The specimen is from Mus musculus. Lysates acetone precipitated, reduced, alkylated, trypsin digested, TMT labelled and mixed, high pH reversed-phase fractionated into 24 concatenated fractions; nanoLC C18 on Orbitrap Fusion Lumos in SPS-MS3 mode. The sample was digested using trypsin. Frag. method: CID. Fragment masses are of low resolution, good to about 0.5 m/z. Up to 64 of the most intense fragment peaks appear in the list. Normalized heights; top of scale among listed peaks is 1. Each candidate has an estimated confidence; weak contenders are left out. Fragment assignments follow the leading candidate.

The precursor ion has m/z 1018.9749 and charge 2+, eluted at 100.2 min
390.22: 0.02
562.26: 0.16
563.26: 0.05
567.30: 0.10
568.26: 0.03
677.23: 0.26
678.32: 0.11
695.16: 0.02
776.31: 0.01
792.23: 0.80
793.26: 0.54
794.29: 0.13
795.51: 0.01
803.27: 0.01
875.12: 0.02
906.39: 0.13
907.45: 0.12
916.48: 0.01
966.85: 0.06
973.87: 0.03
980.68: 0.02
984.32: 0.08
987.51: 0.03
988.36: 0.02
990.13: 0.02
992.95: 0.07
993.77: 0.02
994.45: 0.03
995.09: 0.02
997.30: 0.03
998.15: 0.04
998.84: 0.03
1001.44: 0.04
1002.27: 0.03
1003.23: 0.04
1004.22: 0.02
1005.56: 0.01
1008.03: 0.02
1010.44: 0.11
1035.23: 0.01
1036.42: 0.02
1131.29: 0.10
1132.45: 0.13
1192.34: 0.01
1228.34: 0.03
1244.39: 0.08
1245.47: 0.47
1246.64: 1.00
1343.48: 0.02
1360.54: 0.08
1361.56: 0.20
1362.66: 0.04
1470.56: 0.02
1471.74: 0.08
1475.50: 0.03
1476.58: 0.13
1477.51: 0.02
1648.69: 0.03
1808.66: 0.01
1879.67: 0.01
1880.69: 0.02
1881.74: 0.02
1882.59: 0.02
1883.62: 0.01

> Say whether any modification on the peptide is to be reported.
Yes, modified as follows: a TMT 6/10/11-plex tag on the N-terminus and carbamidomethylation on C1.

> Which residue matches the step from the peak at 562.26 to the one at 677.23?
That is a gap of 114.97, so it matches aspartate (D) (residue mass 115.03).

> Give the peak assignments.
ion	m/z
y5	567.30
y8 +LPE	906.39
y11 +PLE	1245.47
y12 +D	1360.54
y13 +D	1475.50
b1 +(tmt)-C(cam)	390.22
b3 +GD	562.26
b4 +D	677.23
b5 +D	792.23
b8 +PLE	1131.29
b9 +L	1244.39
b11 +PE	1470.56
y12-17	1343.48
b7-18	984.32
b3 iso1	563.26
y5 iso1	568.26
b4 iso1	678.32

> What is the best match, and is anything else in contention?
(tmt)-C(cam)GDDDPLELPEGTSFR (prob. 99%)